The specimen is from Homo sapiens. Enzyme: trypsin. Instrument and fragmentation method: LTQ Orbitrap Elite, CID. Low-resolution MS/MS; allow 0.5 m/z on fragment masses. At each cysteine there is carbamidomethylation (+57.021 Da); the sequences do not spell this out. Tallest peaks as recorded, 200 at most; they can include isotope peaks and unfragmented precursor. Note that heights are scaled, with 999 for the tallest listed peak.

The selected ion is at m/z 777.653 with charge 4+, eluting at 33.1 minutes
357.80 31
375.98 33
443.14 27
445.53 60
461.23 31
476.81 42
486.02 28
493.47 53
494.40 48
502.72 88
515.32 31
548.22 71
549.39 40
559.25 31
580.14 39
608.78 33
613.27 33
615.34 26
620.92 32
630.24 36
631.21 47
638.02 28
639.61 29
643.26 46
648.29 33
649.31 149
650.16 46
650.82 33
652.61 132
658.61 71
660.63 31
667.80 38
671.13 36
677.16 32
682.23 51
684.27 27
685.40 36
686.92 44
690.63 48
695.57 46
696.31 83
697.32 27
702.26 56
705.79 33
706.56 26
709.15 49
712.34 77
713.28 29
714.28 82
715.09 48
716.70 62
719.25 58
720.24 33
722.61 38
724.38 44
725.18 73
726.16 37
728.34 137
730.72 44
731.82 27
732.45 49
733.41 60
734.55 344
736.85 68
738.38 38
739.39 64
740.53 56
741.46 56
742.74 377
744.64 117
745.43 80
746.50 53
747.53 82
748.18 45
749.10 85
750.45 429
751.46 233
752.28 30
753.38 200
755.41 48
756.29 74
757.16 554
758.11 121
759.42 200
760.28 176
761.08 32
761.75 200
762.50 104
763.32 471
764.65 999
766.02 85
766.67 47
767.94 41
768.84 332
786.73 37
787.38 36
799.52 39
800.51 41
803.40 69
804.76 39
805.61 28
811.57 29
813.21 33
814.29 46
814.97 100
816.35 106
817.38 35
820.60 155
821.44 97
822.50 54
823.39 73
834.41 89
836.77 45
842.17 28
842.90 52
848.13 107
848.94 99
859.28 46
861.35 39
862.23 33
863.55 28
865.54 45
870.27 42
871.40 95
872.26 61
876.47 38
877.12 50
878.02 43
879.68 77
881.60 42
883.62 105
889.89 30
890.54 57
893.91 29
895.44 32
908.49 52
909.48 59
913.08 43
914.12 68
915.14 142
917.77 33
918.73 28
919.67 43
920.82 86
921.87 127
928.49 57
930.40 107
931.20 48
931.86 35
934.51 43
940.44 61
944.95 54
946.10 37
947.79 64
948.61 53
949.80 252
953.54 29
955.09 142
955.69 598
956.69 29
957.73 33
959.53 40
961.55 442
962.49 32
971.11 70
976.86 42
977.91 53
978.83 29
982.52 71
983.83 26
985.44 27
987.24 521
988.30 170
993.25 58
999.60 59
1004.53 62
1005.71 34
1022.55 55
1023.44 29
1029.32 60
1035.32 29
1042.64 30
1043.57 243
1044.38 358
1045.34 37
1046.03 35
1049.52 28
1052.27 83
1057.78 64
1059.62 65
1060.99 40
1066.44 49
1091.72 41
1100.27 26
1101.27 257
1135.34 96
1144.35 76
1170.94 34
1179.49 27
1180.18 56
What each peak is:
  461.23 y4
  649.31 y6
  650.16 y6 M+1
  696.31 b18+++
  734.55 b19+++
  750.45 y7
  751.46 y7 M+1
  763.32 b20+++
  816.35 b7-NH3
  817.38 b7-NH3 M+1
  820.60 b22+++
  908.49 y9
  930.40 b8 or b16++
  961.55 y26+++
  987.24 b17++
  1022.55 y10
  1023.44 y10 M+1
  1043.57 b18++
Top candidate: ILTDM[Oxidation]SRPVELSDRETLLNSATTSLNSK [confident]
PTMs: oxidation on M5
Formula: C129H223N37O49S
Calculated mass: 3106.5816 Da
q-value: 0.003
Organism: Homo sapiens
Order taken from the database: T3-L17, T23-S24, L25-K28